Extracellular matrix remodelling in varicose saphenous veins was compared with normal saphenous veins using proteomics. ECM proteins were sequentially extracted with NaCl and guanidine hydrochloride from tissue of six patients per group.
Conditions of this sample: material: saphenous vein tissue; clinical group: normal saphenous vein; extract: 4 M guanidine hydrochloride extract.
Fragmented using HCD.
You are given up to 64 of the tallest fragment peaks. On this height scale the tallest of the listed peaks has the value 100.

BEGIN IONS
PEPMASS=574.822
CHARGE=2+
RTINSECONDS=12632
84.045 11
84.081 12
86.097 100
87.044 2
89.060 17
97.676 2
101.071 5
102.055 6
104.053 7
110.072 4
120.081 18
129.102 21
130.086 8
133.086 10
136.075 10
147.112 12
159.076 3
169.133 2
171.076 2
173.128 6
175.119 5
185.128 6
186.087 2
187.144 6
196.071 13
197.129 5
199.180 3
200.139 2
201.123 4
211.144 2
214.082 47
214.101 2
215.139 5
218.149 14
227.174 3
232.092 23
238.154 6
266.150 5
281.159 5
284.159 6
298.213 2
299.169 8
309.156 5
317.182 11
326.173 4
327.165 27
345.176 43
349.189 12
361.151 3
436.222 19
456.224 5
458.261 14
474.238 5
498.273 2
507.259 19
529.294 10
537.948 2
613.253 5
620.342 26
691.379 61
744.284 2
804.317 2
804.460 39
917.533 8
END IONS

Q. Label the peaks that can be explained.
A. immonium K-NH3 = 84.081 | immonium L/I = 86.097 | immonium M = 104.053 | y1-H2O = 129.102 | y1-NH3 = 130.086 | y1 = 147.112 | internal-AS = 159.076 | internal-LA = 185.128 | internal-TL-CO = 187.144 | internal-TL-H2O = 197.129 | internal-LL-CO = 199.180 | y2-H2O = 200.139 | y2-NH3 = 201.123 | b2-H2O = 214.082 | internal-TL = 215.139 | y2 = 218.149 | internal-LL = 227.174 | b2 = 232.092 | internal-LLA = 298.213 | a3 = 317.182 | b3-H2O = 327.165 | b3 = 345.176 | y3 = 349.189 | internal-ASMA = 361.151 | y4 = 436.222 | b4 = 458.261 | y5 = 507.259 | b5 = 529.294 | y6 = 620.342 | y7 = 691.379 | y8 = 804.460

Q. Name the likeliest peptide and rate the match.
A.
#1 [+43.0058]-STLLALASMAK (secure)

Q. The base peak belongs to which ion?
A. The ion immonium L/I gives the peak at m/z 86.097; it corresponds to the immonium ion of leucine or isoleucine.

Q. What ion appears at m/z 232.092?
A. m/z 232.092 = b2; the first 2 residues (ST), charge 1+.

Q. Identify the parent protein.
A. Calponin-1 (CNN1, P51911), residues 122 to 132.

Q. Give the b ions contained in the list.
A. b2, b3, b4 and b5.